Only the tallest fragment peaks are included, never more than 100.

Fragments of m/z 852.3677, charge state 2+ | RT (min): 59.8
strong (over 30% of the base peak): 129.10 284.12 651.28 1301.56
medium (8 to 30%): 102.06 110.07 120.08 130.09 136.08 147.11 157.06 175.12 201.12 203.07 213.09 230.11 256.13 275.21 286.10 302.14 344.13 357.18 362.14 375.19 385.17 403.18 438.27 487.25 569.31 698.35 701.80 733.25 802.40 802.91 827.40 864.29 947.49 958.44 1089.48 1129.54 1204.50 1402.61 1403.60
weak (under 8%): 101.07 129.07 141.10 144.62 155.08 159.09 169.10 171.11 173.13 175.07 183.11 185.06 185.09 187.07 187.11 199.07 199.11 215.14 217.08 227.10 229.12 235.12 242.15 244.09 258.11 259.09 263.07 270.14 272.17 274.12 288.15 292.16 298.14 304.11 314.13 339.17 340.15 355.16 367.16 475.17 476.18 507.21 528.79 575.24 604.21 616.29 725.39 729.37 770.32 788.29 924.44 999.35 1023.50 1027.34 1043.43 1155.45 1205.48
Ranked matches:
  N[+0.9840]SVTPDMMEEMYKK - 98%
PTMs: deamidation on N1
Molecular formula: C71H114N16O26S3
Theoretical neutral mass: 1702.7252 Da
Error: -2.6 ppm
Explained intensity: 63%
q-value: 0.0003
Measured neutral mass: 1702.721 Da
Peaks accounted for:
* 1301.56 = y10
* 284.12 = b3-H2O
* 651.28 = y10++
* 129.10 = y1-H2O
* 385.17 = b4-H2O
* 201.12 = int(VT)
* 403.18 = b4
* 147.11 = y1
* 1089.48 = y8
* 1402.61 = y11
* 1204.50 = y9
* 203.07 = b2
* 701.80 = y11++
* 213.09 = int(PD)
* 136.08 = immonium Y
* 827.40 = y6
* 302.14 = b3
* 733.25 = int(PDMMEE)
* 698.35 = y5
* 375.19 = a4
* 958.44 = y7
* 130.09 = y1-NH3
* 569.31 = y4
* 438.27 = y3
* 344.13 = int(PDM)
* 102.06 = immonium E
* 275.21 = y2
* 169.10 = int(SV-H2O)
* 173.13 = int(VT-CO)
* 199.11 = int(TP)
* 292.16 = int(YK)
* 288.15 = int(SVT)
* 185.06 = b2-H2O
* 770.32 = b13-H2O++
* 175.07 = a2
* 604.21 = int(PDMME)
* 187.11 = int(SV)
* 270.14 = int(SVT-H2O)
* 475.17 = int(PDMM)
* 171.11 = int(TP-CO)
* 183.11 = int(VT-H2O)
* 314.13 = int(TPD)
* 185.09 = int(PD-CO)
* 259.09 = int(EE)

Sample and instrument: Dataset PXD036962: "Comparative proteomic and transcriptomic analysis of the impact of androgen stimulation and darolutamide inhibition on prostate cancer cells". The sample originates from Homo sapiens. Recorded for this sample: strain: VCaP; material: prostate cancer cell line. Digestion: trypsin. These are HCD spectra acquired on Q Exactive Plus.